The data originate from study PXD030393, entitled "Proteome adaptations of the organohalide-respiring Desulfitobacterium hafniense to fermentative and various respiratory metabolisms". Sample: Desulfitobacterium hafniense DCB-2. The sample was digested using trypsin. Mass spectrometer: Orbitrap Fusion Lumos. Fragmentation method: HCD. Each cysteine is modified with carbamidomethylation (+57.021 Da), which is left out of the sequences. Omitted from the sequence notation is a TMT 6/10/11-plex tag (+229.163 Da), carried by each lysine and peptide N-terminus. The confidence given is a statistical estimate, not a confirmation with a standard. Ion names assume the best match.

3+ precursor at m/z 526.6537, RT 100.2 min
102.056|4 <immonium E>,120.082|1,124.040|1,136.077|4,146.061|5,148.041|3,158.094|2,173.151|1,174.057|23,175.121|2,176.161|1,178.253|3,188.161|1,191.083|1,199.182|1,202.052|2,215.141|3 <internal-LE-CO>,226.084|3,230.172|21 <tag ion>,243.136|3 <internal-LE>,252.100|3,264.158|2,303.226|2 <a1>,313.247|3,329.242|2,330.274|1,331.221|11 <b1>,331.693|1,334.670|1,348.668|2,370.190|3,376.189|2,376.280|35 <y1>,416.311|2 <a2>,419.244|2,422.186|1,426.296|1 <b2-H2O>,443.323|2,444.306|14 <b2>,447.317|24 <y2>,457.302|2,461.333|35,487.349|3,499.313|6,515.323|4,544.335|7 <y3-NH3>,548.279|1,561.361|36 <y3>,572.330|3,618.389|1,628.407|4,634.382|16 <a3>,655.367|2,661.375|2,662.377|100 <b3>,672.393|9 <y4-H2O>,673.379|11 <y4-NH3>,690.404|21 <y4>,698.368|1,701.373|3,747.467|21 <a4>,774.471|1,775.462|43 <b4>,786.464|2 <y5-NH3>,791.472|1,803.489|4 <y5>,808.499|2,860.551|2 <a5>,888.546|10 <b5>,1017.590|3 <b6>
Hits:
1. TLW[Dioxidation]ILENAK, 0.90
Formula: C67[13C]8H122N14[15N]2O20
Cleavages seen: 8 of 8
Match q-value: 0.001
From protein: Outer membrane efflux protein (Dhaf_4479, B8FWI2)
Observed mass: 1576.939 Da